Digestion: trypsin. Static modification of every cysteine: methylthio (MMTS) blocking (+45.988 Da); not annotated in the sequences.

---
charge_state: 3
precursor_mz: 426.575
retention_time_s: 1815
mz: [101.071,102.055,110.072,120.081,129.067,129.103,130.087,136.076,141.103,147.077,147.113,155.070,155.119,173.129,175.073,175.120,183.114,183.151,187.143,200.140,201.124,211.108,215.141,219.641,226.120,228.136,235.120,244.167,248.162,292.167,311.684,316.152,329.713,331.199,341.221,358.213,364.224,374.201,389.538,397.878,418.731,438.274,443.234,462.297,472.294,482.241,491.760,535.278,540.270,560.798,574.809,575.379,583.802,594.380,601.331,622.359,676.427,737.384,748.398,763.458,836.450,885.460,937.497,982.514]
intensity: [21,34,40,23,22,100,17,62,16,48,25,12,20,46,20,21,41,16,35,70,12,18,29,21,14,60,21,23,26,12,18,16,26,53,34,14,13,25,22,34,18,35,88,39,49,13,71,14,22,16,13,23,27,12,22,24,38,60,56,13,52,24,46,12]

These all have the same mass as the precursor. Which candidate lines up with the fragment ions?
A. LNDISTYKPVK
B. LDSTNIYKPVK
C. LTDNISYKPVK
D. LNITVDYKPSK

D, sequence LNITVDYKPSK. The matched b and y ions number 2 for A, 2 for B, 2 for C and 10 for D.

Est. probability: 99%
Assigned peaks: 147.11 = y1, 331.20 = y3, 622.36 = y5, 311.68 = y5^2+, 737.38 = y6, 836.45 = y7, 418.73 = y7^2+, 937.50 = y8, 228.14 = b2, 341.22 = b3, 129.10 = y1-H2O, 130.09 = y1-NH3, 211.11 = b2-NH3, 200.14 = a2, 316.15 = TVD internal, 136.08 = immonium Y